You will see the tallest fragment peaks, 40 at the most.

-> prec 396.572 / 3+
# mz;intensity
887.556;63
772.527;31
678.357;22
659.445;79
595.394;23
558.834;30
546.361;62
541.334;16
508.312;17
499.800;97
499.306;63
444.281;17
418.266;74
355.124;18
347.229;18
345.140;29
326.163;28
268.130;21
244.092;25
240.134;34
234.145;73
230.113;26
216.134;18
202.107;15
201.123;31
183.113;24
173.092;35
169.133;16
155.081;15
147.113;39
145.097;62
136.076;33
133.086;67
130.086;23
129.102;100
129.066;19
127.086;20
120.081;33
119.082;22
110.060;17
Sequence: ATQDILKALSK (confidence 99%)
PTMs: none
Molecular formula: C52H94N14O17
Explained intensity: 71%
Bonds covered: 10 of 10
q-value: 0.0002
Protein: Histone-lysine N-methyltransferase MECOM (MECOM, Q03112)
Protein's organism: Homo sapiens
Neutral mass: 1186.694 Da
Order not shown by the fragments: none
Assigned peaks: y1-H2O = 129.102, y1-NH3 = 130.086, a2 = 145.097, y1 = 147.113, b2-H2O = 155.081, b2 = 173.092, y4-NH3 2+ = 201.123, y2-H2O = 216.134, TQ internal = 230.113, y2 = 234.145, QD internal = 244.092, TQD internal = 345.140, y3 = 347.229, y4 = 418.266, y8 2+ = 444.281, y9-H2O 2+ = 499.306, y9-NH3 2+ = 499.800, y9 2+ = 508.312, y5 = 546.361, y10 2+ = 558.834, y6 = 659.445, y7 = 772.527, y8 = 887.556

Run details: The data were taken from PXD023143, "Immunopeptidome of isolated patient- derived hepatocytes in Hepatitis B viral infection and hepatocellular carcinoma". Sample: Homo sapiens. Recorded for this sample: extract: HLA-I bound peptides (immunoprecipitation). The peptides were measured without protease digestion. The peptide ions were fragmented by HCD; the mass spectrometer was Orbitrap Fusion Lumos.